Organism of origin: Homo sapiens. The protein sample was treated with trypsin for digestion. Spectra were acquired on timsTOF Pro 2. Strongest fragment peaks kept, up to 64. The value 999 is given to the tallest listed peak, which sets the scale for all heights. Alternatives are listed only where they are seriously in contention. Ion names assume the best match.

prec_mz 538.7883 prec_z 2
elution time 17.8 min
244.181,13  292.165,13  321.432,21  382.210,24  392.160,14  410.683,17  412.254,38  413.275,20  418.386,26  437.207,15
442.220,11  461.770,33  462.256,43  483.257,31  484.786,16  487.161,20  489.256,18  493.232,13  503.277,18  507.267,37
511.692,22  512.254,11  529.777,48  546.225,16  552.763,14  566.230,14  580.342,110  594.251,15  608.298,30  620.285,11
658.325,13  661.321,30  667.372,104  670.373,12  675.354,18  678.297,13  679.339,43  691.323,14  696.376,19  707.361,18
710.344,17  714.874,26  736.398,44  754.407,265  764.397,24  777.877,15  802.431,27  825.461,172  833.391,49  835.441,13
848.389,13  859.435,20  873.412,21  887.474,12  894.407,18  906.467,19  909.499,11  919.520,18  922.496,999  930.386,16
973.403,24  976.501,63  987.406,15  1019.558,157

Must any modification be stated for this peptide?
Modifications to report: none.

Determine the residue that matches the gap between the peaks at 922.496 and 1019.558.
For a gap of 97.062, the match is proline (P), with residue mass 97.053.

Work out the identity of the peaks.
m/z 412.254: y4
m/z 580.342: y6
m/z 667.372: y7
m/z 754.407: y8
m/z 922.496: y10
m/z 1019.558: y11
m/z 736.398: y8-H2O
m/z 529.777: p-H2O++

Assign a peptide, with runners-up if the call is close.
GPPASSPAPAPK
Conf.: 99%

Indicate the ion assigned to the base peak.
Peak m/z 922.496 -> y10: the last 10 residues (PASSPAPAPK), charge 1+.

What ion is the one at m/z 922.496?
The ion observed at m/z 922.496 is y10. It represents the last 10 residues (PASSPAPAPK), charge 1+.

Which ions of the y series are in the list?
y4, y6, y7, y8, y10 and y11.

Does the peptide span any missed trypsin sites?
There are none.